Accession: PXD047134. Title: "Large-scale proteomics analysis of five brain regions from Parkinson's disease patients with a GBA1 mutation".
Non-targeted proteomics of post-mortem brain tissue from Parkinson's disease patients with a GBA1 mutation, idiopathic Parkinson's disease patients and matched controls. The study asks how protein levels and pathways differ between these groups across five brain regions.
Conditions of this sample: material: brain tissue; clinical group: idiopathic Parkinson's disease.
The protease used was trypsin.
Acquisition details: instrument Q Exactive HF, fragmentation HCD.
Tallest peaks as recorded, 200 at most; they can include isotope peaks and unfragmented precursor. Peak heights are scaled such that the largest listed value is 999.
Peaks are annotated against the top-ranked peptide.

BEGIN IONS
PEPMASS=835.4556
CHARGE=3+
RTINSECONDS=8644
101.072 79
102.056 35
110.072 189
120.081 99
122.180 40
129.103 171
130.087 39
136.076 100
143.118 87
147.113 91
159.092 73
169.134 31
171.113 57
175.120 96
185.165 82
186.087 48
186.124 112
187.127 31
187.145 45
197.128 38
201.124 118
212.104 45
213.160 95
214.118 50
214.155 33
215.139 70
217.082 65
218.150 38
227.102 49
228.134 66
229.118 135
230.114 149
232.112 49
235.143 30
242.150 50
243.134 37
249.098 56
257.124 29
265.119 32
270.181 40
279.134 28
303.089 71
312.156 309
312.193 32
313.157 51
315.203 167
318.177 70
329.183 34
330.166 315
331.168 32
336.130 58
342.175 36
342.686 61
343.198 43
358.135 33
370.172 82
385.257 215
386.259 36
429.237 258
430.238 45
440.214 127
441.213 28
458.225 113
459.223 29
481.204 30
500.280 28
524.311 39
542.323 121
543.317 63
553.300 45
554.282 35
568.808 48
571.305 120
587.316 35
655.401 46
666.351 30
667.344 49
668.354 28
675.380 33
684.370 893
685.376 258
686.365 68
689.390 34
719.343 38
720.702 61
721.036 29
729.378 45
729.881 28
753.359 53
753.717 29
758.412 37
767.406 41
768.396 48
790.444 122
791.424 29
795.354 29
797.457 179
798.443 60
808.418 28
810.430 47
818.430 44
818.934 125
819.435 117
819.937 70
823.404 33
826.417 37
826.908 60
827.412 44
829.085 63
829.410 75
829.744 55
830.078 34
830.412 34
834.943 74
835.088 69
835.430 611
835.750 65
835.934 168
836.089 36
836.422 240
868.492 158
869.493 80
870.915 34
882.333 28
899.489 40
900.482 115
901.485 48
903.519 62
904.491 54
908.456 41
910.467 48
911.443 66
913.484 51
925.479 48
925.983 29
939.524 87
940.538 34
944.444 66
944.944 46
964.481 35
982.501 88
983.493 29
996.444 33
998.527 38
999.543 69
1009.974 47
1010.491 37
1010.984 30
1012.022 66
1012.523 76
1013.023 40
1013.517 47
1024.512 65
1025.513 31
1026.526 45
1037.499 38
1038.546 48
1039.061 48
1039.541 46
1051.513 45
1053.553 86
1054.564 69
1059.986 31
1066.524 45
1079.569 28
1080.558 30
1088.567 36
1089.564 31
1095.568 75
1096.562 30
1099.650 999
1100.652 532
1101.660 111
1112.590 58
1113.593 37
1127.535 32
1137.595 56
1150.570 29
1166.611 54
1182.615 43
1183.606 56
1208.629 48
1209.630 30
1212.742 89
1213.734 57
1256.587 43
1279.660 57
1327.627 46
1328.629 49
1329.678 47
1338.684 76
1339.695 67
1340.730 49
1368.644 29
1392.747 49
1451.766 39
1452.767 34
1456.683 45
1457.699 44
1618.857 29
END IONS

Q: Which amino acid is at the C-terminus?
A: Lysine, written K.

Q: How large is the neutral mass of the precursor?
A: The value is 2503.345 Da, the product of (m/z − 1.00728) and 3.

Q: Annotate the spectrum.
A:
  147.113 y1
  218.150 y2
  315.203 y3
  500.280 y5
  587.316 y6
  684.370 y7
  342.686 y7(2+)
  797.457 y8
  868.492 y9
  939.524 y10
  1053.553 y11
  1392.747 y14
  1618.857 y16
  925.479 y18(2+)
  217.082 b2
  330.166 b3
  429.237 b4
  542.323 b5
  655.401 b6
  758.412 b7
  1112.590 b10
  1338.684 b12
  1451.766 b13
  818.934 b15(2+)
  1038.546 b20(2+)
  1095.568 b21(2+)
  129.103 y1-18
  130.087 y1-17
  201.124 y2-17
  666.351 y7-18
  667.344 y7-17
  1079.569 y21-17(2+)
  312.156 b3-18
  524.311 b5-18
  810.430 b15-17(2+)
  257.124 int NAA
  370.172 int PSAN
  102.056 imm(E)
  313.157 b3-18 13C
  331.168 b3 13C
  430.238 b4 13C
  685.376 y7 13C
  819.435 b15(2+) 13C
  819.937 b15(2+) 13C2
  869.493 y9 13C
  925.983 y18(2+) 13C
  1054.564 y11 13C
  1113.593 b10 13C
  1339.695 b12 13C
  1452.767 b13 13C

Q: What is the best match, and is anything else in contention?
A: DTIVLLCKPEPELNAAIPSANPAK (0.99)

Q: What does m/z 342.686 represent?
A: Ion y7(2+) is the peak at m/z 342.686: the last 7 residues (PSANPAK), charge 2+.

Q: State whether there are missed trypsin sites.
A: No site was missed.

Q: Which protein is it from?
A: Programmed cell death 6-interacting protein (PDCD6IP, Q8WUM4), residues 518 to 541.